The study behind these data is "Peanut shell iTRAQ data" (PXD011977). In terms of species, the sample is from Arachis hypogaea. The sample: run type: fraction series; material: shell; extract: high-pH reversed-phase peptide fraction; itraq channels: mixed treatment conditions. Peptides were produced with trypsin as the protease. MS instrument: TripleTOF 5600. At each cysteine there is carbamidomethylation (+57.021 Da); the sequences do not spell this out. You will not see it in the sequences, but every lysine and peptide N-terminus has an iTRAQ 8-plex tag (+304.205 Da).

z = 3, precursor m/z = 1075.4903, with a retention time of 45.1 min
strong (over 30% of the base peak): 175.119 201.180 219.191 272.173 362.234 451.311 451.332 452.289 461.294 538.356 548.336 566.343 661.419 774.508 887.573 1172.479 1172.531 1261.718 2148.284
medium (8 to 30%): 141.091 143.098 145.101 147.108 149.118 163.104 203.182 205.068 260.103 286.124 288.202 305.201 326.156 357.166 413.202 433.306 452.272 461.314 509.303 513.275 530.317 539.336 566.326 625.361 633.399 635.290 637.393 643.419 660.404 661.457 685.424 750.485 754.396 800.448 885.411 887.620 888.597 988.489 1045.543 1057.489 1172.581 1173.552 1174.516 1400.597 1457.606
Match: FGGMGMGDDPMGAMGAM(ox)GGMGGMDFSK
Est. probability: 0.35
Other contenders: FGGMGMGDDPMGAMGAMGGM(ox)GGMDFSK (confidence 0.30); FGGMGMGDDPMGAM(ox)GAMGGMGGMDFSK (confidence 0.25)
Positional isomers that this scan does not fully resolve.
Observed mass: 3223.449 Da
Assignments (top candidate): 1172.479: b9, 451.311: y1, 452.289: b1, 538.356: y2, 433.306: y1-H2O, 1045.543: y7, 566.326: b3, 509.303: b2, 754.396: b5, 286.124: internal PMG, 885.411: b6, 1457.606: b12, 800.448: y4, 685.424: y3, 988.489: y6, 1400.597: b11, 1057.489: b8